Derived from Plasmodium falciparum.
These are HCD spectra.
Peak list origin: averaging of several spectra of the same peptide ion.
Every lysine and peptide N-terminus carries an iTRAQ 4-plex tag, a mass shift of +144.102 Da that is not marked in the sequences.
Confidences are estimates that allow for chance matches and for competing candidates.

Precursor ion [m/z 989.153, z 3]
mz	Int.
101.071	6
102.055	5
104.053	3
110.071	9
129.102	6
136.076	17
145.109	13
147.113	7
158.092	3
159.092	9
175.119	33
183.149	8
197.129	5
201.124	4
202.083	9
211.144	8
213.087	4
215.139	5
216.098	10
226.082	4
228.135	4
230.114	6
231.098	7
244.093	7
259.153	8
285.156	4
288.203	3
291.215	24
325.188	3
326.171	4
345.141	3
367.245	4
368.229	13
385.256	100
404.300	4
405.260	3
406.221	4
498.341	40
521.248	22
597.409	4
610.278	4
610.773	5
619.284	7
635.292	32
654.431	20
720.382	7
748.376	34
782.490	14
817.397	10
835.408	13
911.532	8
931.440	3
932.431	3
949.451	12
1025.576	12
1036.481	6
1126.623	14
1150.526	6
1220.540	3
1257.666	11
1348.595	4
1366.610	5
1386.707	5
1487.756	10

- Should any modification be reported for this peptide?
  No modification to report.

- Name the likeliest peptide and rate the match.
  1) NFDNLSNSNSQITEMTNEQGVIPLR 0.99

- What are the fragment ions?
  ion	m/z
imm Q	101.071
imm E	102.055
imm M	104.053
tag ion	145.109
y1-NH3	158.092
y1	175.119
internal IP-CO	183.149
internal IT-H2O	197.129
internal LS	201.124
internal SN	202.083
internal IP	211.144
internal TE-H2O	213.087
internal IT	215.139
internal SQ	216.098
internal NE-H2O	226.082
internal NL	228.135
internal TE	231.098
internal NE	244.093
b1	259.153
internal QGV	285.156
y2	288.203
internal TNE	345.141
y3-H2O	367.245
y3-NH3	368.229
y3	385.256
b2	406.221
y4	498.341
b3	521.248
y5	597.409
b4	635.292
y6	654.431
a5	720.382
b5	748.376
y7	782.490
b6-H2O	817.397
b6	835.408
y8	911.532
b7-H2O	931.440
b7-NH3	932.431
b7	949.451
y9	1025.576
b8	1036.481
y10	1126.623
b9	1150.526
b10-NH3	1220.540
y11	1257.666
b11-NH3	1348.595
y12	1386.707
y13	1487.756